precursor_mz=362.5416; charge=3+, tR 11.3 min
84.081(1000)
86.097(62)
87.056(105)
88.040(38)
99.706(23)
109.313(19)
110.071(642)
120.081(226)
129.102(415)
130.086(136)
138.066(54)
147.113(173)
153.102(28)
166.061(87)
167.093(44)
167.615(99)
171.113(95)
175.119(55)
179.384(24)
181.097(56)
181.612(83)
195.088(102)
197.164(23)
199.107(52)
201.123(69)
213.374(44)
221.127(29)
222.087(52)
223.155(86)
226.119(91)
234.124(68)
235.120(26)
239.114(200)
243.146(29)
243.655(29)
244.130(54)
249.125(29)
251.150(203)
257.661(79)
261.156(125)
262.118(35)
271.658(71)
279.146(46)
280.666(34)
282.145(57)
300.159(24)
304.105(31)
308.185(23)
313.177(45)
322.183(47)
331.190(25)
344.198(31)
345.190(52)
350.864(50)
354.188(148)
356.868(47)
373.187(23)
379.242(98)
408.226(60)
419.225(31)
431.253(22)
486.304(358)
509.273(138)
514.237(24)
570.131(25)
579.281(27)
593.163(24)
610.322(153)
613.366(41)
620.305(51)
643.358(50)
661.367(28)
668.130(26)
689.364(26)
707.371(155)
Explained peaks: 147.113 y_1 +K, 261.156 y_2 +N, 408.226 y_3 +F, 509.273 y_4 +T, 610.322 y_5 +T, 707.371 y_6 +P, 354.188 y_6++, 379.242 b_3 +KLH, 129.102 y_1-H2O, 130.086 y_1-NH3, 243.146 y_2-H2O, 244.130 y_2-NH3, 689.364 y_6-H2O, 345.190 y_6-H2O++, 181.612 b_3-NH3++, 280.666 b_5-NH3++, 661.367 b_6-NH3, 331.190 b_6-NH3++, 356.868 parent-NH3+++, 84.081 K-NH3 immonium, 86.097 L/I immonium, 87.056 N immonium, 110.071 H immonium, 120.081 F immonium
Candidates:
1. KLHPTTFNK 0.99
PTMs: none
Theoretical neutral mass: 1084.6029 Da
Precursor error: +0.0 ppm
Explained intensity: 58%
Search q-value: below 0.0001
Order taken from the database: K1-H3

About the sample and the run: Species of origin: Maribacter sp. MAR_2009_72. Sample conditions: strain: MAR_2009_72 (DSM 29384); material: cells; medium: HaHa_100V with 0.3 g/L casamino acids; treatment: galactose; dose: 2 g/L; time: harvest at OD600 0.25. The protease used was trypsin. Acquisition: HCD on Q Exactive HF.